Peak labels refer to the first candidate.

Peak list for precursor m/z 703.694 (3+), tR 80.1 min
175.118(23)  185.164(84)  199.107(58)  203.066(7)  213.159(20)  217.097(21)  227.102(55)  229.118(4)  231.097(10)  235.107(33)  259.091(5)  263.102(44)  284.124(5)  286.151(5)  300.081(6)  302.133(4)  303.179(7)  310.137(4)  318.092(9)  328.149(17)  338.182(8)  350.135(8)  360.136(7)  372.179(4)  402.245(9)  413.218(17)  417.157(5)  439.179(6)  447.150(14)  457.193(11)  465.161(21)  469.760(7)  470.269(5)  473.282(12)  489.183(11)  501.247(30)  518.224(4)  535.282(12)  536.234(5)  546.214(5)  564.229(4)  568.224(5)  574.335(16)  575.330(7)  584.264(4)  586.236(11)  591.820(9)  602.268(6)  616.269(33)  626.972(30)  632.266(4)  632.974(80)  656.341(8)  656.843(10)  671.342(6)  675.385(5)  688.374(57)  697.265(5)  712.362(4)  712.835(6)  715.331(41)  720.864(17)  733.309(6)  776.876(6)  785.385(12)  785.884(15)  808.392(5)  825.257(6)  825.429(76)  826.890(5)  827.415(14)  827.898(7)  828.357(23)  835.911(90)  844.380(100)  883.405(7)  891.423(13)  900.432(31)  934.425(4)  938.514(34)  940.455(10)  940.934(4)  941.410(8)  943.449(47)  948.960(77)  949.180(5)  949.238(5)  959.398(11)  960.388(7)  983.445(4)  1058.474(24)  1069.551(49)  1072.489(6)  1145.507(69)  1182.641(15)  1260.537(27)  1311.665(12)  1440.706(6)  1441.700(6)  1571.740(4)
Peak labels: 175.118 = y(1); 185.164 = a(2); 199.107 = int. PE-CO; 213.159 = b(2); 227.102 = int. PE; 231.097 = int. ET; 259.091 = int. EE; 286.151 = y(2)-NH3; 303.179 = y(2); 310.137 = int. PET-H2O; 328.149 = int. PET; 402.245 = y(3); 413.218 = y(7)++; 457.193 = int. PETE; 469.760 = y(8)++; 473.282 = y(4); 489.183 = int. ETEE; 535.282 = y(9)++; 574.335 = y(5); 586.236 = int. PETEE; 591.820 = y(10)++; 632.974 = y(16)+++; 656.341 = y(11)++; 656.843 = y(11)++ isotope; 671.342 = y(6)-NH3; 688.374 = y(6); 720.864 = y(12)++; 776.876 = y(13)-NH3++; 785.385 = y(13)++; 785.884 = y(13)++ isotope; 825.429 = y(7); 835.911 = y(14)++; 891.423 = y(15)-H2O++; 900.432 = y(15)++; 938.514 = y(8); 940.455 = y(16)-NH3++; 948.960 = y(16)++; 1069.551 = y(9); 1182.641 = y(10); 1311.665 = y(11); 1440.706 = y(12); 1441.700 = y(12) isotope
Potential peptides: {"IVPETEEEIMLHNTAVQR": "confident, 99%"}
Modified residues: none
Theoretical neutral mass: 2108.0572 Da
Backbone bonds with an ion: 16 of 17
Protein's organism: Bacillus atrophaeus
Order not fixed by the main ion series: I1-V2
Probably co-isolated: FDSDVEVDYYR/2 at m/z 704.31, with 263.102 = b(2); 338.182 = y(2); 350.135 = b(3); 465.161 = b(4); 501.247 = y(3); 564.229 = b(5); 616.269 = y(4); 844.380 = y(6); 943.449 = y(7); 1058.474 = y(8); 1145.507 = y(9); 1260.537 = y(10)

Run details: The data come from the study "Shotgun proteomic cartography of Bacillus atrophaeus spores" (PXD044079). Species of origin: Bacillus atrophaeus ATCC 9372. Digestion protease: trypsin. These spectra were measured on Q Exactive HF.